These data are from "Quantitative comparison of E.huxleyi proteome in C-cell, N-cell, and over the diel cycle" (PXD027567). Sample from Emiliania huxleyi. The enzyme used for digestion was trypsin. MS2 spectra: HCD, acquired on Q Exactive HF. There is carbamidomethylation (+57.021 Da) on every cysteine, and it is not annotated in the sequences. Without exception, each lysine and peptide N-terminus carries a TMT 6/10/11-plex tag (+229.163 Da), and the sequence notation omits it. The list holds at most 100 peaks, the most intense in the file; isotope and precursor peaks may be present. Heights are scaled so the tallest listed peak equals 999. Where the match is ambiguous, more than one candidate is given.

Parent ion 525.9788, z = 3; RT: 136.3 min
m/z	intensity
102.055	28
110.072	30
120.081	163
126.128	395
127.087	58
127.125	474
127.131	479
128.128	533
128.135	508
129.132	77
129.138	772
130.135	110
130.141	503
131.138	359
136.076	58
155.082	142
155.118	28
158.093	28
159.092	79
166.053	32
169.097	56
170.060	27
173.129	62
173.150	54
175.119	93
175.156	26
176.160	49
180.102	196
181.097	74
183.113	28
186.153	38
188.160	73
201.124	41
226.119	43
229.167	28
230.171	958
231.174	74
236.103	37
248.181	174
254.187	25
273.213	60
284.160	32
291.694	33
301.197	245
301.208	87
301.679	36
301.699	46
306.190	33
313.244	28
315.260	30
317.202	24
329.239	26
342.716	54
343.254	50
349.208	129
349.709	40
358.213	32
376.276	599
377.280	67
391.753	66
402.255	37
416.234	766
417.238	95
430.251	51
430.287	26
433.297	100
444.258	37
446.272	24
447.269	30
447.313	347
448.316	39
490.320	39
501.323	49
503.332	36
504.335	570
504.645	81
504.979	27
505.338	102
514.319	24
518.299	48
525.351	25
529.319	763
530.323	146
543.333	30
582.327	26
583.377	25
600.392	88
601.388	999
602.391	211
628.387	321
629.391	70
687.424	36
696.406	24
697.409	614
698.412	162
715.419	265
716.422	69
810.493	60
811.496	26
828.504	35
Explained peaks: y1 at 376.276, y2 at 447.313, y3 at 504.335, y4 at 601.388, y4^2+ at 301.197, b1 at 301.208, b2 at 416.234, b3 at 529.319, b4 at 628.387, b5 at 715.419, b6 at 828.504, y2-NH3 at 430.287, y4-H2O at 583.377, b5-H2O at 697.409, b6-H2O at 810.493, a1 at 273.213, a3 at 501.323, a4 at 600.392, a5 at 687.424, prec-CH4SO^3+ at 504.645, internal-PG-CO at 127.087, internal-PG at 155.082, internal-SL-CO at 173.129, internal-SL-H2O at 183.113, internal-SL at 201.124, internal-PGA at 226.119, tag ion at 230.171, reporter ion at 126.128, reporter ion at 127.125, reporter ion at 127.131, reporter ion at 128.128, reporter ion at 128.135, reporter ion at 129.132, reporter ion at 129.138, reporter ion at 130.135, reporter ion at 130.141, reporter ion at 131.138, tag ion isotope at 231.174, y4^2+ isotope at 301.699, y1 isotope at 377.280, b2 isotope at 417.238, y2 isotope at 448.316, prec-CH4SO^3+ isotope at 504.979, y3 isotope at 505.338, b3 isotope at 530.323, y4 isotope at 602.391, b4 isotope at 629.391, b5-H2O isotope at 698.412, b5 isotope at 716.422, b6-H2O isotope at 811.496
Sequence: ADLVSLM[+15.9949]PGAK
Assignment confidence: secure
Elemental formula: C64[13C]8H124N14[15N]2O20S
Monoisotopic mass: 1574.9108 Da
Precursor error: +2.4 ppm
Intensity explained: 83%